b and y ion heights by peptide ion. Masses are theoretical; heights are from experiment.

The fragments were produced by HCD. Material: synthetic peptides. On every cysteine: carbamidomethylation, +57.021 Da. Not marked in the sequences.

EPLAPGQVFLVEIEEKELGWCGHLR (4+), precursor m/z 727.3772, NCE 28
picco 175.119: 49 = y1; picco 288.203: 25 = y2; picco 321.661: 12 = y5^2+; picco 340.187: 25 = b3; picco 411.224: 74 = b4; picco 414.700: 25 = y6^2+; picco 425.262: 25 = y3; picco 443.211: 25 = y7^2+
picco 482.283: 86 = y4; picco 499.753: 25 = y8^2+; picco 542.940: 25 = y13^3+; picco 585.954: 12 = y14^3+; picco 618.977: 25 = y15^3+; picco 628.322: 49 = y10^2+; picco 692.843: 74 = y11^2+; picco 693.357: 136 = b7
picco 705.695: 25 = y17^3+; picco 738.717: 12 = y18^3+; picco 757.364: 136 = y12^2+; picco 781.404: 25 = y19^3+; picco 792.425: 136 = b8; picco 800.411: 25 = y20^3+; picco 813.906: 210 = y13^2+; picco 828.393: 62 = y6
picco 832.762: 999 = y21^3+; picco 856.441: 86 = y22^3+; picco 878.428: 333 = y14^2+; picco 885.415: 197 = y7; picco 927.962: 321 = y15^2+; picco 939.493: 86 = b9; picco 984.504: 222 = y16^2+; picco 998.499: 74 = y8
picco 1052.578: 49 = b10; picco 1058.038: 308 = y17^2+; picco 1107.572: 123 = y18^2+; picco 1127.542: 62 = y9; picco 1151.646: 12 = b11; picco 1171.602: 25 = y19^2+; picco 1200.112: 86 = y20^2+; picco 1255.636: 25 = y10
picco 1384.679: 12 = y11; picco 1513.722: 12 = y12

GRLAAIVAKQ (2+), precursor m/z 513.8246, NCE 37
picco 147.076: 559 = y1; picco 214.130: 50 = b2; picco 275.171: 300 = y2; picco 291.690: 20 = b6^2+; picco 327.214: 20 = b3; picco 341.224: 20 = b7^2+; picco 346.208: 80 = y3; picco 398.251: 40 = b4
picco 445.277: 20 = y4; picco 469.288: 300 = b5; picco 582.372: 979 = b6; picco 681.441: 999 = b7; picco 752.478: 919 = b8; picco 880.573: 460 = b9

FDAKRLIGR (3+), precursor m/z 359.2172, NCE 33
picco 175.119: 70 = y1; picco 232.140: 50 = y2; picco 263.103: 40 = b2; picco 307.708: 50 = y5^2+; picco 345.224: 50 = y3; picco 371.756: 110 = y6^2+; picco 407.275: 759 = y7^2+; picco 458.309: 120 = y4
picco 464.788: 999 = y8^2+

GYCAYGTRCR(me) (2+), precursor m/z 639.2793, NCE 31
picco 189.135: 440 = y1; picco 221.092: 260 = b2; picco 332.171: 70 = y5^2+; picco 349.165: 190 = y2; picco 381.123: 999 = b3; picco 413.703: 190 = y6^2+; picco 449.222: 350 = y7^2+; picco 452.160: 410 = b4
picco 529.237: 639 = y8^2+; picco 610.769: 160 = y9^2+; picco 663.336: 210 = y5; picco 826.399: 180 = y6; picco 897.436: 80 = y7; picco 929.393: 160 = b8; picco 1089.424: 280 = b9